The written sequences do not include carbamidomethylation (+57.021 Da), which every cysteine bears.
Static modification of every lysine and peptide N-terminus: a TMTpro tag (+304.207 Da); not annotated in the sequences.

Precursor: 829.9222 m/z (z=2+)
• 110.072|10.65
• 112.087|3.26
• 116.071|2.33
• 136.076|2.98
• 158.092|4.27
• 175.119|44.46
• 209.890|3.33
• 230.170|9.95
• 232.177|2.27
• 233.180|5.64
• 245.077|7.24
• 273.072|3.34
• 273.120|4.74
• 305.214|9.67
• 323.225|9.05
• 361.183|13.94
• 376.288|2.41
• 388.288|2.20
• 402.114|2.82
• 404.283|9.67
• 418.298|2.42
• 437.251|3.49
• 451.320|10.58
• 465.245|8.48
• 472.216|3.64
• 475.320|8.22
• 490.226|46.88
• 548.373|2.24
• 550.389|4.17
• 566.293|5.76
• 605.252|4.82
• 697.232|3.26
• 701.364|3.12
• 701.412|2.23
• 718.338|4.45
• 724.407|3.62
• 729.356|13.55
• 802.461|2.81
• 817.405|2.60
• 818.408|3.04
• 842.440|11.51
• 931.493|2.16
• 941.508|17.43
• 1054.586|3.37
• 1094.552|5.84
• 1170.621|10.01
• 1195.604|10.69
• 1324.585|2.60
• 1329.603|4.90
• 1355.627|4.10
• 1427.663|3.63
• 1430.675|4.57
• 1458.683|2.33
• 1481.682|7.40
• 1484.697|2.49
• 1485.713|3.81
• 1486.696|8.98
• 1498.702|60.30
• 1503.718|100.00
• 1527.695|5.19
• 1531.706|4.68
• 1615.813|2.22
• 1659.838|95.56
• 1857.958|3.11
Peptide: CTYLVLDEADR 99%
Molecular formula: C65[13C]7H116N16[15N]2O24S
Theoretical neutral mass: 1657.8306 Da
Error: -0.5 ppm
Intensity explained: 32%
Bond coverage: 9 of 10
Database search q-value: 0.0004
Residues the ladder does not order: A9-D10
Explained peaks: y4 (490.226), y1 (175.119), b5 (941.508), y3 (361.183), b3 (729.356), b4 (842.440), tag ion (305.214), b1 (465.245), b2 (566.293), y5 (605.252), y2-NH3 (273.120), y6 (718.338), y1-NH3 (158.092), y4-H2O (472.216), a1 (437.251), b6 (1054.586), Imm-R-NH3 (112.087), a3 (701.364), Imm-Y (136.076), y7 (817.405)

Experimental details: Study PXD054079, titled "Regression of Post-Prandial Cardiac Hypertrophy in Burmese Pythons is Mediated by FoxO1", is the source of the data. The sample analysed here came from Python bivittatus. Recorded for this sample: material: heart ventricle tissue; mixed: pooled feeding timepoints (TMT multiplex). Proteins were subjected to digestion with trypsin. Instrument | Q Exactive HF-X. These are deconvoluted peaks, so an ion of higher charge, the precursor included, can appear at its 1+ m/z.